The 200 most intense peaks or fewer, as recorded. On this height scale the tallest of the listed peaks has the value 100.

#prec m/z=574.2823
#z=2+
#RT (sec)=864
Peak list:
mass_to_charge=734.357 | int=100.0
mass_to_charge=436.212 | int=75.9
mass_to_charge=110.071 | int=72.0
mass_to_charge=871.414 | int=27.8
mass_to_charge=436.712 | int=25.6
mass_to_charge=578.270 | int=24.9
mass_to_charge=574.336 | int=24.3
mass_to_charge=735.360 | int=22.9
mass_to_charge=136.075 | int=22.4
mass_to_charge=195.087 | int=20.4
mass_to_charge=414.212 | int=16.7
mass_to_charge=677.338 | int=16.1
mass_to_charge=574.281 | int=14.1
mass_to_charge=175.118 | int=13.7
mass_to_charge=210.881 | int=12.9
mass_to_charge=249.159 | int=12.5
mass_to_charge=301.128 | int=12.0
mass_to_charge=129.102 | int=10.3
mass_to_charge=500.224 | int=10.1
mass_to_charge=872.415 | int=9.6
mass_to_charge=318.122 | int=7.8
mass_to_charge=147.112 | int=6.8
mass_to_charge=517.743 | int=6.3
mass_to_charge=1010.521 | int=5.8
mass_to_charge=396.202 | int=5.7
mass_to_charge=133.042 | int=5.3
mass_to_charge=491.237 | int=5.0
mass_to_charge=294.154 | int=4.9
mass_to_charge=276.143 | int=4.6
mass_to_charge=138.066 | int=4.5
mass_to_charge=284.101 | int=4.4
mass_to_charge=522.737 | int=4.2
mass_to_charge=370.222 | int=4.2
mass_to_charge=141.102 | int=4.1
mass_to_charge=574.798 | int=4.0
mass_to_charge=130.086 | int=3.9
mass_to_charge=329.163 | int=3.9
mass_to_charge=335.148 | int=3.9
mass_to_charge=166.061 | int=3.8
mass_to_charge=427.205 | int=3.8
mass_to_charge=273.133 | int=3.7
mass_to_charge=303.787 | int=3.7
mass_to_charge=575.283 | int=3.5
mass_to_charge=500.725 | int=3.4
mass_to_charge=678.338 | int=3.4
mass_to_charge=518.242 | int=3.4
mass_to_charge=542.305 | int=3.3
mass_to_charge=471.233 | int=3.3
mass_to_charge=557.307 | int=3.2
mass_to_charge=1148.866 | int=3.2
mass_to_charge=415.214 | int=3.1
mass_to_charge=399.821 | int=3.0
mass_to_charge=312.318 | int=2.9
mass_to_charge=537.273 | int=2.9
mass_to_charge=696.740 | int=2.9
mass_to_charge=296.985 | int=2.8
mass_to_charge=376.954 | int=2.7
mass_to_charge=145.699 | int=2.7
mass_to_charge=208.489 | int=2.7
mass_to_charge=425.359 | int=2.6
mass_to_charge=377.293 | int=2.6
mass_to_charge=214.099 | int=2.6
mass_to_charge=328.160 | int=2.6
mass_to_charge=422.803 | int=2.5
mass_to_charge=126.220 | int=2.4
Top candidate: IYHGVSGVC(+57.02)R [99%]
PTMs: carbamidomethylation on C9; Chemical formula: C49H78N16O14S; Mass error: -9.0 ppm; Share of listed intensity explained: 76%; Residues whose order the peaks leave open: G7-V8
Peak identities:
- 175.118: y1
- 335.148: y2
- 491.237: y4
- 578.270: y5
- 677.338: y6
- 734.357: y7
- 871.414: y8
- 436.212: y8²⁺
- 517.743: y9²⁺
- 414.212: b3
- 471.233: b4
- 318.122: y2-NH3
- 427.205: y8-H2O²⁺
- 396.202: b3-H2O
- 249.159: a2
- 574.281: p²⁺
- 195.087: int. HG
- 273.133: int. YH-CO
- 294.154: int. HGV
- 301.128: int. YH
- 110.071: immonium H
- 133.042: immonium C(cam)
- 136.075: immonium Y
- 415.214: b3 M+1
- 436.712: y8²⁺ M+1
- 518.242: y9²⁺ M+1
- 678.338: y6 M+1
- 735.360: y7 M+1
- 872.415: y8 M+1

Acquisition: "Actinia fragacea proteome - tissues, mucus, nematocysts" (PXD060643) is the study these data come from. The sample comes from Actinia fragacea. Proteolytic enzyme: trypsin. Mass spectrometer Q Exactive HF, fragmentation HCD.